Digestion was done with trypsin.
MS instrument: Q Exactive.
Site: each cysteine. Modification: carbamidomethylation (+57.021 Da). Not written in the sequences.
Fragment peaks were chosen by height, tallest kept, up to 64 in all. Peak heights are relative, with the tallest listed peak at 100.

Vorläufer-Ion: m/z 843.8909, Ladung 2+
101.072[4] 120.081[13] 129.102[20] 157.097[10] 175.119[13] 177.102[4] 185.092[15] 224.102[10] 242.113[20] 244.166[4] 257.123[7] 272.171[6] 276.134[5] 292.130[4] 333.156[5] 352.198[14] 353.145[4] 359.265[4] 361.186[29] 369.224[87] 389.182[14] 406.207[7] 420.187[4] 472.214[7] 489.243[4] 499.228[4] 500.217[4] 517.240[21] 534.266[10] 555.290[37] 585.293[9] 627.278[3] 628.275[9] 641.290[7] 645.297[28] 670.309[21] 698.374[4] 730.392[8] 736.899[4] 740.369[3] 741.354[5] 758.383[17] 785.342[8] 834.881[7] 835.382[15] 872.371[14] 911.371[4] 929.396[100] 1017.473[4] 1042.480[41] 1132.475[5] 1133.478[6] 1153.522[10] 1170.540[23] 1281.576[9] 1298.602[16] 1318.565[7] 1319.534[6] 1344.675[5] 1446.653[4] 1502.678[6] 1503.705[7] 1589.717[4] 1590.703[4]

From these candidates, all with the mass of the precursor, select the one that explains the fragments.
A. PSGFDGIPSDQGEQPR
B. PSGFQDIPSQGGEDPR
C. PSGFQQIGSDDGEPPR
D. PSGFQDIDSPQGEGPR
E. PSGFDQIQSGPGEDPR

PSGFQQIGSDDGEPPR, option C. b and y ions with a match: 8 for A, 10 for B, 20 for C, 11 for D and 10 for E.

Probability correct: 99%
Peak identities: y9 (929.396); y3 (369.224); y10 (1042.480); y5 (555.290); a4 (361.186); b6 (645.297); y11 (1170.540); b5 (517.240); y6 (670.309); b3 (242.113); b7 (758.383); y12 (1298.602); b2 (185.092); prec-17(2+) (835.382); b4 (389.182); y8 (872.371); y3-17 (352.198); y1 (175.119); immonium F (120.081); y11-17 (1153.522); b3-18 (224.102); a2 (157.097); b6-17 (628.275); y12-17 (1281.576); y7 (785.342); a7 (730.392); b13 (1318.565); internal QQ (257.123); prec-18(2+) (834.881); y12-17(2+) (641.290); y14 (1502.678); y2 (272.171); b7-17 (741.354); internal FQ (276.134); internal GFQ (333.156); b5-17 (500.217); internal SGF (292.130); immonium Q (101.072); internal SGFQ (420.187); b5-18 (499.228); y15 (1589.717); a5 (489.243); b7-18 (740.369)